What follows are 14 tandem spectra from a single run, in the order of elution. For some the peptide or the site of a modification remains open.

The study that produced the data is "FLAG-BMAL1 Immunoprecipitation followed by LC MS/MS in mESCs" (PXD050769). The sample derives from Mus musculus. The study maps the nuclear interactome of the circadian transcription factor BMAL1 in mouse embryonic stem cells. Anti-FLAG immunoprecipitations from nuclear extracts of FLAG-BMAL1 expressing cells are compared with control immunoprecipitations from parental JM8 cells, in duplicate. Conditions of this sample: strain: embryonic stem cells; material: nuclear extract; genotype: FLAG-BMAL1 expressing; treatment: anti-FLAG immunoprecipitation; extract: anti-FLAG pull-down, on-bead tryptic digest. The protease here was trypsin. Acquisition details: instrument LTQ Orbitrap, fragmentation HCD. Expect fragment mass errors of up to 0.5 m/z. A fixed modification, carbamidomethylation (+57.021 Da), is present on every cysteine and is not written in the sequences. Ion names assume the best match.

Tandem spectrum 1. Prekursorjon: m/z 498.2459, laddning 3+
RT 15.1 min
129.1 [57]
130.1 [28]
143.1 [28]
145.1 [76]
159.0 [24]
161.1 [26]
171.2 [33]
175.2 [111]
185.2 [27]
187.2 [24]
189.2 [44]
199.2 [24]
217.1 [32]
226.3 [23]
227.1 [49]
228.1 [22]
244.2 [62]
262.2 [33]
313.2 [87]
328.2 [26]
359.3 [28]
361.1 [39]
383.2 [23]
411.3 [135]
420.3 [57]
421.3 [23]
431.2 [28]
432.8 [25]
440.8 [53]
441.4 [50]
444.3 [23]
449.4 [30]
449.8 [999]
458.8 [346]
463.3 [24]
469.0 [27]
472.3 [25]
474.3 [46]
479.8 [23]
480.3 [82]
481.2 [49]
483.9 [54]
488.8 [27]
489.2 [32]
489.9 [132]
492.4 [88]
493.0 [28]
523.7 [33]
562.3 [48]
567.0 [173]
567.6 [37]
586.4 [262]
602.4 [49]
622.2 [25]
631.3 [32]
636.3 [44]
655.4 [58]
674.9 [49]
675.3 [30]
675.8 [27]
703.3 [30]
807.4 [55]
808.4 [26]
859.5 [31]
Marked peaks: 567.0 -> y10 2+, 175.2 -> y1, 492.4 -> precursor-H2O 3+, 145.1 -> b2, 602.4 -> y5, 474.3 -> y4, 361.1 -> b4, 859.5 -> y7, 359.3 -> y3, 479.8 -> y8 2+
Assignment: SGSESSVEQKN(deam)LAR - 98%
Chemical formula: C59H101N19O26
Mass error: -0.4 ppm
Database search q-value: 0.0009
Precursor neutral mass: 1491.716 Da

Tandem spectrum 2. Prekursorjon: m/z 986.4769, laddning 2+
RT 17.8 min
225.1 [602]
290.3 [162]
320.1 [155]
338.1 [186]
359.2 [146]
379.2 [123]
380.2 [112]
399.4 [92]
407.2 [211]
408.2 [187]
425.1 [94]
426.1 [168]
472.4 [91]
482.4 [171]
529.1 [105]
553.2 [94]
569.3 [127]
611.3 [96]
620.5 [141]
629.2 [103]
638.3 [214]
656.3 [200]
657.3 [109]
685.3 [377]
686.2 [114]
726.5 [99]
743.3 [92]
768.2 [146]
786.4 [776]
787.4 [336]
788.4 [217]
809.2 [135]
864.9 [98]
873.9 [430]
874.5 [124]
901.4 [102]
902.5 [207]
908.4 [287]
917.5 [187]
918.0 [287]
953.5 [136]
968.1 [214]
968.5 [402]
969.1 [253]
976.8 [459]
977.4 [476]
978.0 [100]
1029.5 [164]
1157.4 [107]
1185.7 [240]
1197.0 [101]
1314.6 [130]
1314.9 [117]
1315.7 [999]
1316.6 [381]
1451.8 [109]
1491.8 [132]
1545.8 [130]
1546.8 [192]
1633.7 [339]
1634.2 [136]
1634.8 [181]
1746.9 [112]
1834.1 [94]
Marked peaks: 786.4 -> y7, 225.1 -> b2, 977.4 -> precursor-NH3 2+, 976.8 -> precursor-H2O 2+, 685.3 -> y6, 787.4 -> y7 M+1, 638.3 -> b7-H2O, 407.2 -> b4-H2O, 656.3 -> b7, 338.1 -> b3, 1029.5 -> y9, 320.1 -> b3-H2O, 359.2 -> y3, 1314.6 -> y12, 1545.8 -> y15, 569.3 -> b6, 686.2 -> y6 M+1, 657.3 -> b7 M+1, 901.4 -> y8, 425.1 -> b4
Assignment: HSLSGSSPGMKDTPQTPSR picked at isotope +2 - 99%
Chemical formula: C80H132N26O30S
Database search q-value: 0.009
Precursor neutral mass: 1970.939 Da (M+2 peak)

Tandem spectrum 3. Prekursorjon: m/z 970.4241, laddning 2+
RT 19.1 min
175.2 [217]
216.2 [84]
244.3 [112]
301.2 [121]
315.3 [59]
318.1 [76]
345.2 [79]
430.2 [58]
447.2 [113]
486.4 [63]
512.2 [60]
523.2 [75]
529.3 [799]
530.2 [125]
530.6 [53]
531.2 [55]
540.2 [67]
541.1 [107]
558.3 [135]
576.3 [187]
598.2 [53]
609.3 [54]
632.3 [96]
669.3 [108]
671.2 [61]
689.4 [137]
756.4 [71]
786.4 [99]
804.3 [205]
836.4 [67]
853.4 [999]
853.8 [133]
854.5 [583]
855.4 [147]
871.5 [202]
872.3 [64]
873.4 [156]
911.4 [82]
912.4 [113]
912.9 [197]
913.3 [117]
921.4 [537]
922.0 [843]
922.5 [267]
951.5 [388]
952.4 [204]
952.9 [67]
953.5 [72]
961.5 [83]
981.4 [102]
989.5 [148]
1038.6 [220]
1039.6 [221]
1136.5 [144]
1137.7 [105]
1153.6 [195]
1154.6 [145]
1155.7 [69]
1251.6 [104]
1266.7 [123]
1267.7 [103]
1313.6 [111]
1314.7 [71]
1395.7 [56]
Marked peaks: 853.4 -> y8-H3PO4, 529.3 -> y4, 921.4 -> precursor-H3PO4 2+, 951.5 -> y8, 1038.6 -> y10-H3PO4, 175.2 -> y1, 804.3 -> b8, 952.4 -> y8 M+1, 1153.6 -> y11-H3PO4, 576.3 -> b6, 989.5 -> b10, 1154.6 -> y11-H3PO4 M+1, 1136.5 -> y10, 689.4 -> b7, 558.3 -> b6-H2O, 530.2 -> y4 M+1, 1266.7 -> y12-H3PO4, 301.2 -> b4-H2O, 447.2 -> b5, 1313.6 -> b14-H3PO4, 669.3 -> y6-H3PO4, 1137.7 -> y10 M+1, 1251.6 -> y11, 1267.7 -> y12-H3PO4 M+1, 981.4 -> y9-H3PO4, 786.4 -> b8-H2O, 756.4 -> y7-H3PO4, 1314.7 -> b14-H3PO4 M+1, 836.4 -> y7-H2O, 540.2 -> y9 2+, 512.2 -> y4-NH3, 430.2 -> b5-NH3, 1395.7 -> y13-H3PO4, 598.2 -> y5-H3PO4
Assignment: SGSSQELDGKPSAS(ph)PQER - 95%
Chemical formula: C74H123N24O35P
Mass error: +0.8 ppm
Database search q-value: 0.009
Precursor neutral mass: 1938.834 Da

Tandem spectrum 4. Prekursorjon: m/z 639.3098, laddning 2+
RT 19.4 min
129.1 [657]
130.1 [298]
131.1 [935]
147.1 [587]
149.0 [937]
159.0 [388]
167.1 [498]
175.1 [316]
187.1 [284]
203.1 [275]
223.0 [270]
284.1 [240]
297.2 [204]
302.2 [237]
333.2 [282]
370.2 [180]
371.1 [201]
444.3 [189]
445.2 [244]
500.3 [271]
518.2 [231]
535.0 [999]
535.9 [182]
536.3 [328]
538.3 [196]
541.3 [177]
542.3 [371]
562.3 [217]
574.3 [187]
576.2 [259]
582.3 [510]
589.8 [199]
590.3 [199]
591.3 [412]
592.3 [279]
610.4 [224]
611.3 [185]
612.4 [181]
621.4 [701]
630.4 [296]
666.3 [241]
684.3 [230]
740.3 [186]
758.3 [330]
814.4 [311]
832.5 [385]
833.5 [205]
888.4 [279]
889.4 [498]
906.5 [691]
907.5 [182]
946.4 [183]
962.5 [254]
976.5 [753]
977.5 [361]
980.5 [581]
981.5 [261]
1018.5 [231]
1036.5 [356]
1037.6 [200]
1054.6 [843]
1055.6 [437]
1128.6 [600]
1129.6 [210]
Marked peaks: 976.5 -> y8, 129.1 -> y1-H2O, 147.1 -> y1, 582.3 -> y10 2+, 889.4 -> y7, 977.5 -> y8 M+1, 175.1 -> a2, 630.4 -> precursor-H2O 2+, 203.1 -> b2, 445.2 -> y7 2+, 666.3 -> b6, 284.1 -> b3-H2O, 302.2 -> b3, 1018.5 -> b9, 371.1 -> b4-H2O, 538.3 -> y9 2+
Assignment: N(deam)SVSYNHTNIK - 98%
Chemical formula: C54H84N16O20
Mass error: +0.2 ppm
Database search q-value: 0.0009
Precursor neutral mass: 1276.605 Da

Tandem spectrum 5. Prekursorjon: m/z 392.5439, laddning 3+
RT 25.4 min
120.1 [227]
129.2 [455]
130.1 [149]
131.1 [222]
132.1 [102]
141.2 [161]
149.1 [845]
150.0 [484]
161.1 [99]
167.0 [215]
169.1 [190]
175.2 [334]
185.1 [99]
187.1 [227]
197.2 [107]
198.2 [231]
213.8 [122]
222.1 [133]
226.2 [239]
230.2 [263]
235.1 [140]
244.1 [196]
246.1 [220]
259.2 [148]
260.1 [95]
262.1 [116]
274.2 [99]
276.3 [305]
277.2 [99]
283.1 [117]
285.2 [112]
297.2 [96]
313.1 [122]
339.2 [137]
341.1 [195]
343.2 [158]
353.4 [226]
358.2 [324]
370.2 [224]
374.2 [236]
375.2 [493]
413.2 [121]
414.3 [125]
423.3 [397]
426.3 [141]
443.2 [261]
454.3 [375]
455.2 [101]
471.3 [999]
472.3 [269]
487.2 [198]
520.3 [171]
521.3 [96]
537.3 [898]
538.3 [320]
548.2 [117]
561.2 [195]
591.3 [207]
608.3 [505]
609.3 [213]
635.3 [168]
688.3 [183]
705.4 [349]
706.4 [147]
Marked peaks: 471.3 -> b4, 537.3 -> y4, 608.3 -> y5, 423.3 -> y3, 454.3 -> b4-NH3, 705.4 -> y6, 175.2 -> y1, 358.2 -> b3, 538.3 -> y4 M+1, 276.3 -> y2, 472.3 -> b4 M+1, 226.2 -> b2-H2O, 120.1 -> imm. F, 353.4 -> y6 2+, 609.3 -> y5 M+1, 244.1 -> b2, 520.3 -> y4-NH3, 259.2 -> y2-NH3, 706.4 -> y6 M+1, 455.2 -> b4-NH3 M+1
Assignment: KN(deam)NIPANFTR - 60%; alternatively KNN(deam)IPANFTR - 35%
The site of the modification is ambiguous.
Precursor neutral mass: 1174.610 Da

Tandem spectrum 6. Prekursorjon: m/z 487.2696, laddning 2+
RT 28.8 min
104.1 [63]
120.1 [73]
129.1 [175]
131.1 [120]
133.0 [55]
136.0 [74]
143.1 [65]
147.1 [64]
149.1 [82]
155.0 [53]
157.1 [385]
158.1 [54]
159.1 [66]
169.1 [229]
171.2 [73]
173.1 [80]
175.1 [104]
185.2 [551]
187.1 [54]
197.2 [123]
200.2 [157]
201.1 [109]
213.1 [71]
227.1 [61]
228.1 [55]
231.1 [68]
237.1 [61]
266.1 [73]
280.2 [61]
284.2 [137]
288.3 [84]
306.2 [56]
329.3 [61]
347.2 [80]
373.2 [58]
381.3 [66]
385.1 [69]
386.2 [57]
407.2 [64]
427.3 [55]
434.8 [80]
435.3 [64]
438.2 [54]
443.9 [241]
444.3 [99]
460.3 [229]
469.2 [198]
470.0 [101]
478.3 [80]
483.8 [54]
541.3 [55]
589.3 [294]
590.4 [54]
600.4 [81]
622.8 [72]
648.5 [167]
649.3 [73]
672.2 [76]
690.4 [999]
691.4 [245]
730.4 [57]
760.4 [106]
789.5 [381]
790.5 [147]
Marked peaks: 690.4 -> y6, 185.2 -> b2, 157.1 -> a2, 789.5 -> y7, 589.3 -> y5, 691.4 -> y6 M+1, 443.9 -> y8 2+, 460.3 -> y4, 790.5 -> y7 M+1, 284.2 -> b3, 175.1 -> y1, 478.3 -> precursor-H2O 2+, 347.2 -> y3, 266.1 -> b3-H2O, 385.1 -> b4, 590.4 -> y5 M+1
Assignment: SPVTELTAR - 99%
Chemical formula: C41H72N12O15
Mass error: +0.7 ppm
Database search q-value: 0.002
Precursor neutral mass: 972.525 Da
Cleavage: one end was not made by the enzyme

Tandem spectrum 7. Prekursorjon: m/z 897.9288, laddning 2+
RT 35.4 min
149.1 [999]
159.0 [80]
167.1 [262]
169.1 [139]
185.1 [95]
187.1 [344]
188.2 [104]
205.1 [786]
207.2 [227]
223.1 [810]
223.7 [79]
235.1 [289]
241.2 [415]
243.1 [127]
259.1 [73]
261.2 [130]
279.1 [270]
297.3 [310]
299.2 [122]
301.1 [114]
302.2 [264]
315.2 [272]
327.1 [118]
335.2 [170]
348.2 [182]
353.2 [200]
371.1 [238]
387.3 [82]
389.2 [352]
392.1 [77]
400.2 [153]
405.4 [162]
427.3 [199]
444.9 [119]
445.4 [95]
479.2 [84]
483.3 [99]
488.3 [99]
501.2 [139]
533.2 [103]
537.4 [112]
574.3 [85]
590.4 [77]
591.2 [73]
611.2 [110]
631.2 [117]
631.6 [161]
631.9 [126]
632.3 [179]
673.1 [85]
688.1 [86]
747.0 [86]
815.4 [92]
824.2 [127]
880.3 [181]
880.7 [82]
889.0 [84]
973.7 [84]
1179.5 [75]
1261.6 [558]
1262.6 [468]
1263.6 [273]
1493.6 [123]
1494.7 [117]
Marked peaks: 1261.6 -> y12, 1262.6 -> y12 M+1, 235.1 -> b2, 207.2 -> a2, 348.2 -> b3, 405.4 -> b4, 631.6 -> y12 2+, 400.2 -> y4, 1493.6 -> b14, 1494.7 -> b14 M+1, 301.1 -> y3, 533.2 -> b5, 574.3 -> y6, 387.3 -> b4-H2O
Assignment: SFLGQPSCSQQSSVGPK picked at isotope +1 - 80%; alternatively anything else - 20%
Precursor neutral mass: 1793.843 Da (M+1 peak)

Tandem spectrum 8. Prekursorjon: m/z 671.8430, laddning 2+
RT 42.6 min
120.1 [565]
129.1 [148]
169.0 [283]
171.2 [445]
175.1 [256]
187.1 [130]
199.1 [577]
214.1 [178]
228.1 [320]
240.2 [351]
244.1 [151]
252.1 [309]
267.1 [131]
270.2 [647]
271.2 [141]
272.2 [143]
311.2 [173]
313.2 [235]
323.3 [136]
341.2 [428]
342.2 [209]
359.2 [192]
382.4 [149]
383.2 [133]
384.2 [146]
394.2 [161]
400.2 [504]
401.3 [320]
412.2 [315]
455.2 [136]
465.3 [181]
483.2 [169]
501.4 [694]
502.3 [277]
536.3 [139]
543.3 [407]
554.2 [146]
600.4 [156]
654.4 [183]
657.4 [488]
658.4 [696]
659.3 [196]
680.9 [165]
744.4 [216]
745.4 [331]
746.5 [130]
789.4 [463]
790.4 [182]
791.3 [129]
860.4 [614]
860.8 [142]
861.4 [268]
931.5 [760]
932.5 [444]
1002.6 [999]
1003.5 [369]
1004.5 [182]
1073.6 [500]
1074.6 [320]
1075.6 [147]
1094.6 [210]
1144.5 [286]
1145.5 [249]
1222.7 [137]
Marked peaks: 1002.6 -> y10, 931.5 -> y9, 658.4 -> y6, 270.2 -> b3, 860.4 -> y8, 199.1 -> b2, 1073.6 -> y11, 789.4 -> y7, 171.2 -> a2, 932.5 -> y9 M+1, 341.2 -> b4, 543.3 -> y5, 1003.5 -> y10 M+1, 1074.6 -> y11 M+1, 412.2 -> b5, 252.1 -> b3-H2O, 1144.5 -> y12, 175.1 -> y1, 1145.5 -> y12 M+1, 313.2 -> a4, 659.3 -> y6 M+1, 359.2 -> y3, 790.4 -> y7 M+1, 465.3 -> b6-H2O, 483.2 -> b6, 394.2 -> b5-H2O, 554.2 -> b7, 384.2 -> a5, 272.2 -> y2, 536.3 -> b7-H2O, 323.3 -> b4-H2O, 455.2 -> a6
Assignment: TPAAAAAMN(deam)LASPR - 98%
Chemical formula: C56H95N17O19S
Mass error: +0.3 ppm
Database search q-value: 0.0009
Precursor neutral mass: 1341.671 Da

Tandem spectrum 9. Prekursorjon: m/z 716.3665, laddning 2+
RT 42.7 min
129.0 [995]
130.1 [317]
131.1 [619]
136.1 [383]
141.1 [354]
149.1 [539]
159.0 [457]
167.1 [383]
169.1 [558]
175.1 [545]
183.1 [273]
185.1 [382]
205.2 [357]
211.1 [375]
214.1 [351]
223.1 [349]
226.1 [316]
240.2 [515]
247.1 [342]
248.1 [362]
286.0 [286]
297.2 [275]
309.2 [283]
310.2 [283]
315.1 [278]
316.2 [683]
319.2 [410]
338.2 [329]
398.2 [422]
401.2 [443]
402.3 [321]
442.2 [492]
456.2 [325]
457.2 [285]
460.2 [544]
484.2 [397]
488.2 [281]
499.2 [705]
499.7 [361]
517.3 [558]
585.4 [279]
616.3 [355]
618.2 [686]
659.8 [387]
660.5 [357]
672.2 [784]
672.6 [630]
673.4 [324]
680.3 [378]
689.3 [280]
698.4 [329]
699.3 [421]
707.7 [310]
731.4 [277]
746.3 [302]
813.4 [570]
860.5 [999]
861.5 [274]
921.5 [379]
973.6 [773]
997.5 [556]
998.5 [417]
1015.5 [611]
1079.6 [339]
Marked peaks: 517.3 -> y5, 175.1 -> y1, 659.8 -> y14 2+, 921.5 -> y9, 211.1 -> b2, 1079.6 -> y11, 707.7 -> precursor-H2O 2+, 315.1 -> y3-H2O, 183.1 -> a2
Assignment: IPAASAAAM(ox)N(deam)LASAR - 60%; alternatively anything else - 40%
Precursor neutral mass: 1430.718 Da

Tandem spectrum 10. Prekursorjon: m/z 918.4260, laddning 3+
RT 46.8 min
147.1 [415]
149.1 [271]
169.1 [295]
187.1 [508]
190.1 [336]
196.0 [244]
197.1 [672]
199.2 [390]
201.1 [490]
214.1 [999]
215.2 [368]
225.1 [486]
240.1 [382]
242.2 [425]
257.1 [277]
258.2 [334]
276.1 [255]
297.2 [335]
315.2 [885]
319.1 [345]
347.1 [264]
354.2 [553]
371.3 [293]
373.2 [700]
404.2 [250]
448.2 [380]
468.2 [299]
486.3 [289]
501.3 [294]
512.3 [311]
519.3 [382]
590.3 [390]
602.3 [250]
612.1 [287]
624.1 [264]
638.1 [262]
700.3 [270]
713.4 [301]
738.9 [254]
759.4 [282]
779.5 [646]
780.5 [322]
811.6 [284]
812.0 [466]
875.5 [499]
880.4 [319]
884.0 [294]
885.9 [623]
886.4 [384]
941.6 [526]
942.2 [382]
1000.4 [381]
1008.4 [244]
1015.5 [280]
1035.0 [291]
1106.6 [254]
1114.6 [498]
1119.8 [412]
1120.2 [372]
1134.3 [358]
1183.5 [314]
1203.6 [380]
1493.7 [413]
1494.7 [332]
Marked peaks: 214.1 -> a2, 315.2 -> y5 2+, 373.2 -> y3, 187.1 -> y3 2+, 875.5 -> y24 3+, 1114.6 -> y10, 225.1 -> b2-NH3, 242.2 -> b2, 147.1 -> y1, 886.4 -> y8, 1134.3 -> y21 2+, 468.2 -> b4-H2O, 501.3 -> y4, 371.3 -> b3, 486.3 -> b4, 700.3 -> y6, 276.1 -> y2
Assignment: QLEDPDGSFSNAEM(ox)TDLSVAQKPEK picked at isotope +1 - 90%
Chemical formula: C115H182N30O46S
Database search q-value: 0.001
Precursor neutral mass: 2752.256 Da (M+1 peak)

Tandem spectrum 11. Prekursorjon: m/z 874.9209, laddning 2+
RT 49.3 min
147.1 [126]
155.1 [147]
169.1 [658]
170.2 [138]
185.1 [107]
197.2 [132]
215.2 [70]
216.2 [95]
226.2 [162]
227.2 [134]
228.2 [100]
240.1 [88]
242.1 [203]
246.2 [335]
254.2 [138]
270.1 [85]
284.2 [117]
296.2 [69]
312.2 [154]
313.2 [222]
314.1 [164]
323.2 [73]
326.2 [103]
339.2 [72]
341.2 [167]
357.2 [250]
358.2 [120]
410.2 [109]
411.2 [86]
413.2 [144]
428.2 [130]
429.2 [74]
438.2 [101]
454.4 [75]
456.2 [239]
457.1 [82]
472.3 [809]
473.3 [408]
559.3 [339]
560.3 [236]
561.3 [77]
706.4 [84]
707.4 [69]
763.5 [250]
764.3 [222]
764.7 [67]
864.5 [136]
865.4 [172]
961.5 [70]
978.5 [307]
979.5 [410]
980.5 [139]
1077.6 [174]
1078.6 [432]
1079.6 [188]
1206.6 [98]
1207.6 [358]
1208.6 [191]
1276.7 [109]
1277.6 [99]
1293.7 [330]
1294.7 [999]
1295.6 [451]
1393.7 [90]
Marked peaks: 472.3 -> y4, 559.3 -> y5, 246.2 -> y2, 1293.7 -> y12, 978.5 -> y9, 357.2 -> b4 or y3-H2O, 763.5 -> y7, 456.2 -> b5, 242.1 -> b3-H2O, 1077.6 -> y10, 864.5 -> y8, 428.2 -> a5, 147.1 -> y1, 1276.7 -> y12-NH3, 185.1 -> b2-H2O, 438.2 -> b5-H2O, 1206.6 -> y11, 706.4 -> y6, 457.1 -> b5 M+1, 454.4 -> y4-H2O, 339.2 -> b4-H2O, 961.5 -> y9-NH3
Assignment: N(deam)SGPVSEVNTGFSPEVK - 55%; alternatively NSGPVSEVN(deam)TGFSPEVK - 40%
The site of the modification is ambiguous.
Precursor neutral mass: 1747.827 Da

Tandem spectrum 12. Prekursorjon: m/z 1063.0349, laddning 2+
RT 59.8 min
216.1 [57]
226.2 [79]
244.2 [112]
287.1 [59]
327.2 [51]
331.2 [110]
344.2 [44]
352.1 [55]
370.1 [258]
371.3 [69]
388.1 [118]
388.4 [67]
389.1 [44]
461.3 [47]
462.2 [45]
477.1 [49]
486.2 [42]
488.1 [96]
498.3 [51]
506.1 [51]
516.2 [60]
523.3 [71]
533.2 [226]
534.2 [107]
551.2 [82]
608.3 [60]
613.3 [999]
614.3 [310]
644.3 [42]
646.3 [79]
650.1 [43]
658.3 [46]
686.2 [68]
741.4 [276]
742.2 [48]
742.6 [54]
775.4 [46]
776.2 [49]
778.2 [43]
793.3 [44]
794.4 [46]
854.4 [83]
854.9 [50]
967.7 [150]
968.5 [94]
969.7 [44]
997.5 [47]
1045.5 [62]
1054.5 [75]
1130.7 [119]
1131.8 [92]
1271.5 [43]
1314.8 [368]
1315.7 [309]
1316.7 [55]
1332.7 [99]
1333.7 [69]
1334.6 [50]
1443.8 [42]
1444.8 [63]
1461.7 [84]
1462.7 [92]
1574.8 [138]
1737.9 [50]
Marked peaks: 613.3 -> y6, 614.3 -> y6 M+1, 741.4 -> y7, 370.1 -> b4-H2O, 533.2 -> b5-H2O, 1574.8 -> y13, 388.1 -> b4, 244.2 -> y2, 331.2 -> y3, 1332.7 -> y11, 1462.7 -> y12 M+1, 1461.7 -> y12, 551.2 -> b5, 646.3 -> b6-H2O, 226.2 -> y2-H2O, 523.3 -> a5, 1333.7 -> y11 M+1, 1444.8 -> y12-NH3, 516.2 -> y5, 287.1 -> b3, 498.3 -> y5-H2O, 1737.9 -> y14, 776.2 -> b7-NH3, 742.2 -> y7 M+1, 775.4 -> b7-H2O, 793.3 -> b7, 1443.8 -> y12-H2O
Assignment: DGNTYLEWYLQ(deam)KPGQSPK - 90%
Chemical formula: C97H141N23O31
Mass error: +18.3 ppm
Precursor neutral mass: 2124.055 Da

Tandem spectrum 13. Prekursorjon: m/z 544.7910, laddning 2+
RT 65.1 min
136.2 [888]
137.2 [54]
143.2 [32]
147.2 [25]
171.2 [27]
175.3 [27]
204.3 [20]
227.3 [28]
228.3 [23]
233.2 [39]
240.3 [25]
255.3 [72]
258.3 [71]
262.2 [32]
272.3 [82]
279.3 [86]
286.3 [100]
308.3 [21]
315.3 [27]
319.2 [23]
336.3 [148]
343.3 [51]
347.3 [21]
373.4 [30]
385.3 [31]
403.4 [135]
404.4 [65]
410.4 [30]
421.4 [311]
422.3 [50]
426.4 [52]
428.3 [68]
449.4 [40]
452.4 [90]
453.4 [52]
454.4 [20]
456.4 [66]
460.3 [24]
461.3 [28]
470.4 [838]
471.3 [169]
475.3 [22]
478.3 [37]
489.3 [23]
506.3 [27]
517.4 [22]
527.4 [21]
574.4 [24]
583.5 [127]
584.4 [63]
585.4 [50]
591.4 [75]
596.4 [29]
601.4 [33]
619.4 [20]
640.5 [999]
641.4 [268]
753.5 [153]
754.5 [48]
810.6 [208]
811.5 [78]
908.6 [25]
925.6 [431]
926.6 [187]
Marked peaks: 640.5 -> y6, 470.4 -> y4, 925.6 -> y9, 421.4 -> a4, 641.4 -> y6 M+1, 810.6 -> y8, 926.6 -> y9 M+1, 471.3 -> y4 M+1, 753.5 -> y7, 336.3 -> b3, 583.5 -> y5, 452.4 -> y4-H2O, 279.3 -> b2, 272.3 -> y2, 811.5 -> y8 M+1, 591.4 -> a6, 255.3 -> y2-NH3, 584.4 -> y5 M+1, 754.5 -> y7 M+1, 449.4 -> b4, 478.3 -> a5, 601.4 -> b6-H2O, 262.2 -> b2-NH3, 373.4 -> y3, 506.3 -> b5, 175.3 -> y1, 908.6 -> y9-NH3, 319.2 -> b3-NH3, 489.3 -> b5-NH3, 308.3 -> a3, 619.4 -> b6
Assignment: YN(deam)GIGLPTPR - 99%
Chemical formula: C49H77N13O15
Mass error: +1.1 ppm
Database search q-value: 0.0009
Precursor neutral mass: 1087.567 Da

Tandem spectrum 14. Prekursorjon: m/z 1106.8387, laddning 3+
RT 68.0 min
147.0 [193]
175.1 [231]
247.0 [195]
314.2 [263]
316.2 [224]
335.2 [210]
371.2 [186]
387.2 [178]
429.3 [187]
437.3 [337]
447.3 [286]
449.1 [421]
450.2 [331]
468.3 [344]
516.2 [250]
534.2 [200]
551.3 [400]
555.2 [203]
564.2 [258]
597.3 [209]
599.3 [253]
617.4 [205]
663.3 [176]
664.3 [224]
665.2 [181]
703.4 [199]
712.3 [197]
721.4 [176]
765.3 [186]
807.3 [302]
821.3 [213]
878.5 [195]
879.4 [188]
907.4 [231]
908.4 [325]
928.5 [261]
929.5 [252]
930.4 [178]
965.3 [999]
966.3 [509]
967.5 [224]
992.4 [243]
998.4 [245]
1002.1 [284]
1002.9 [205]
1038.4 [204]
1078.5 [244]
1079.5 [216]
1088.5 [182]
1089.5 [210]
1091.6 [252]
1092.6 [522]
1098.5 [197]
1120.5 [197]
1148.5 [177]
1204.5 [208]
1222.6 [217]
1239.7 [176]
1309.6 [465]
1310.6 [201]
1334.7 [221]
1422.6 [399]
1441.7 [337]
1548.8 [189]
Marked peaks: 965.3 -> y9, 966.3 -> y9 M+1, 1309.6 -> y13, 449.1 -> y3, 1422.6 -> y14, 908.4 -> y8, 807.3 -> y7, 447.3 -> b4, 1002.1 -> y20 2+, 564.2 -> y4, 516.2 -> b5-H2O, 1078.5 -> y10, 175.1 -> y1, 1222.6 -> y12, 1204.5 -> y12-H2O, 1310.6 -> y13 M+1, 534.2 -> b5, 1120.5 -> b22 2+, 247.0 -> b2, 1148.5 -> y11-NH3, 663.3 -> y5
Assignment: MDISSTISDFMSPGPTDLLSGSLGTSGVDCNR picked at isotope +1 - 90%
Chemical formula: C136H221N37O53S3
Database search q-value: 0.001
Precursor neutral mass: 3317.494 Da (M+1 peak)